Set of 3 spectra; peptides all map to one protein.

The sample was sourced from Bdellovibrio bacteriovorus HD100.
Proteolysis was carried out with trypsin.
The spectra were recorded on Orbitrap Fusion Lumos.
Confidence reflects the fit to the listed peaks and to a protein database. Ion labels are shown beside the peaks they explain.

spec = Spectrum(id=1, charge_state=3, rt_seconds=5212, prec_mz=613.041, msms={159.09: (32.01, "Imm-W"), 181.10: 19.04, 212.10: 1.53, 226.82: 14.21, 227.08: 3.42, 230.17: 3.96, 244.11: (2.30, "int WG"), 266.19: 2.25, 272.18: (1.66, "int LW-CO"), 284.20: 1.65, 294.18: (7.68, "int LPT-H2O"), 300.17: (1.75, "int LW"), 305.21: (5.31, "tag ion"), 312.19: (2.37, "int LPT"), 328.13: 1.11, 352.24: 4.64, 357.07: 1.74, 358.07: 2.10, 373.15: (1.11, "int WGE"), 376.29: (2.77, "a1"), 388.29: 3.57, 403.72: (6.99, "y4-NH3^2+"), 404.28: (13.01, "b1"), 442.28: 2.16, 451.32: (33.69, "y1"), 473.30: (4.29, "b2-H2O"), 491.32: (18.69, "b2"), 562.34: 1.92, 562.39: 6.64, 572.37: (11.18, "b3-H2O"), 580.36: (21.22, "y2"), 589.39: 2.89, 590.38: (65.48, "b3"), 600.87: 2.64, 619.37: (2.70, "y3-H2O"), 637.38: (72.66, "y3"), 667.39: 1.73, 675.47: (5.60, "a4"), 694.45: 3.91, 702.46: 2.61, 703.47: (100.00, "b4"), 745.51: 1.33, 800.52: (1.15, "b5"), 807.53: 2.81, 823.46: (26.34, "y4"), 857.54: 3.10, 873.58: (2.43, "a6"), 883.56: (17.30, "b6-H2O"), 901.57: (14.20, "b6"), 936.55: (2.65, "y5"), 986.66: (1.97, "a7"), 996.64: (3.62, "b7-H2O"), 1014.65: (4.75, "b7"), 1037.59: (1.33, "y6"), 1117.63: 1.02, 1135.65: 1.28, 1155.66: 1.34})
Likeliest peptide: [TMTpro]-VSVLPTLWGEK[TMTpro] (99%)

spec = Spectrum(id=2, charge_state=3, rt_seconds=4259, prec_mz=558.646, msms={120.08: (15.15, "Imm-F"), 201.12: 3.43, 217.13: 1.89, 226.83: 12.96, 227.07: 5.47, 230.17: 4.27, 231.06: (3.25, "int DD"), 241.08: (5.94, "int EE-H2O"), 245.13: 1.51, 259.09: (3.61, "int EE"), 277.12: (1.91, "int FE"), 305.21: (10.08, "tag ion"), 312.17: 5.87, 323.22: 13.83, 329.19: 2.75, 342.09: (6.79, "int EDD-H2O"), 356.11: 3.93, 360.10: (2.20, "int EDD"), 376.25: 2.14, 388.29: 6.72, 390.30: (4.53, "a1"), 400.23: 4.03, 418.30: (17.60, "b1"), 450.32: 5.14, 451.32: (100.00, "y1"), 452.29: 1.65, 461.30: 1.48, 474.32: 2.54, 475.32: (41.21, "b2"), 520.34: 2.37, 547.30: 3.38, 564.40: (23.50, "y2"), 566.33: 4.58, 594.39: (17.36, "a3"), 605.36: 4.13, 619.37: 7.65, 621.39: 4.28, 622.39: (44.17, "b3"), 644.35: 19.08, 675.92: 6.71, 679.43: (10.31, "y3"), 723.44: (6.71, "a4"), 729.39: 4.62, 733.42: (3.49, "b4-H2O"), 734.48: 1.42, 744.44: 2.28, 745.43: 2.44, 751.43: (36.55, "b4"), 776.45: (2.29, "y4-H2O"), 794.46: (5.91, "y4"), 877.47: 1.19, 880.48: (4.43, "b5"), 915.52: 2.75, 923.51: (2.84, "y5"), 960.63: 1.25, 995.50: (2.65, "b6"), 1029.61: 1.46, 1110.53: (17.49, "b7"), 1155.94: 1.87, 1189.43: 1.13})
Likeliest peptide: [TMTpro]-LGFEEDDLK[TMTpro] (99%)

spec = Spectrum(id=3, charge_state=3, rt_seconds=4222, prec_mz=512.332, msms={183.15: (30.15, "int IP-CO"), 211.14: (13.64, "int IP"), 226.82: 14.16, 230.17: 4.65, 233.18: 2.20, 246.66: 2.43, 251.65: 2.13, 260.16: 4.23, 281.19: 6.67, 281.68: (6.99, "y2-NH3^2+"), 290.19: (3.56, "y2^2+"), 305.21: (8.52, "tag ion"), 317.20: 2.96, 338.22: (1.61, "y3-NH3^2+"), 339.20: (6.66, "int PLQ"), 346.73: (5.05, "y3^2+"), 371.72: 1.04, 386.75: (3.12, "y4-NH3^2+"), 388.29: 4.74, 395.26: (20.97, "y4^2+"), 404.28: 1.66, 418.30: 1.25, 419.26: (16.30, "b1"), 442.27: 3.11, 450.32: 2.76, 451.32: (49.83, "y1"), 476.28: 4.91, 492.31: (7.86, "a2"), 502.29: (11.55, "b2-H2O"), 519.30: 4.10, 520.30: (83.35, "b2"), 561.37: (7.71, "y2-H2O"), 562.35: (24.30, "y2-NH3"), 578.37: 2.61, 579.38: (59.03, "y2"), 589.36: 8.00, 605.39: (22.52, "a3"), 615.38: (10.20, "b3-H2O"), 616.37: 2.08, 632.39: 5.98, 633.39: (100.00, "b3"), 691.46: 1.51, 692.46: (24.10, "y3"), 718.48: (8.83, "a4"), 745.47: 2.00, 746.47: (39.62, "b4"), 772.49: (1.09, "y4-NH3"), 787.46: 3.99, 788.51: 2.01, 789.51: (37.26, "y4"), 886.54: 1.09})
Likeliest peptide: [TMTpro]-NTLIPLQK[TMTpro] (99%)

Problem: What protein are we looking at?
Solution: Type IV pilus biogenesis protein PilB (pilB, Q6MMW4).

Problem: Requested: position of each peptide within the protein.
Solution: NTLIPLQK (86-93), VSVLPTLWGEK (270-280), LGFEEDDLK (298-306).

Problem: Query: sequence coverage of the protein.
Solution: 28 of 566 residues covered (5%).